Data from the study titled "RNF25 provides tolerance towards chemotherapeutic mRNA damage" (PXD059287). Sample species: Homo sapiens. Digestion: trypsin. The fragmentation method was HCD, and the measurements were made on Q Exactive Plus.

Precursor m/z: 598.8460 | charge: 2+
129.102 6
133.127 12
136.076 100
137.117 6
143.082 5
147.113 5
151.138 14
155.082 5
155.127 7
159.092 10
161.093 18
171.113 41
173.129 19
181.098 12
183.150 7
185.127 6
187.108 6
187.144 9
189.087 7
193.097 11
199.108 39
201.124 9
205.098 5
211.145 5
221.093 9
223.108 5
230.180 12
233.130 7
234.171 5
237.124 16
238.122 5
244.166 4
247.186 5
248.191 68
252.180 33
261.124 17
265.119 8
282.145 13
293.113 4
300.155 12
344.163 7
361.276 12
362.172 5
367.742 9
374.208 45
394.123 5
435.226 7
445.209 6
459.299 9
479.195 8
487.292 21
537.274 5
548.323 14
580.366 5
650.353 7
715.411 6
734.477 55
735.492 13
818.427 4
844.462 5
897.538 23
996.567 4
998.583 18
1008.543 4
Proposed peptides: {"TPTYPYLLPK[+4.0251]": 0.99}
Modified residues: a SILAC label on K10
Calculated monoisotopic mass: 1195.6791 Da
Precursor mass error: -1.4 ppm
Explained intensity: 68%
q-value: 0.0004
Measured neutral mass: 1195.677 Da
Residues the ladder does not order: P5-L7
Explained peaks: 133.127 (y1-H2O), 136.076 (immonium Y), 151.138 (y1), 171.113 (a2), 181.098 (b2-H2O), 183.150 (LP-CO internal), 199.108 (b2), 211.145 (LP internal), 230.180 (y2-H2O), 233.130 (YP-CO internal), 237.124 (TY-CO internal), 248.191 (y2), 261.124 (YP internal), 265.119 (TY internal), 282.145 (b3-H2O), 300.155 (b3), 344.163 (PTY-H2O internal), 361.276 (y3), 362.172 (PTY internal), 367.742 (y6++), 374.208 (PYL internal), 445.209 (b4-H2O), 487.292 (PYLL internal), 537.274 (YPYL internal), 548.323 (y9++), 734.477 (y6), 897.538 (y7), 998.583 (y8)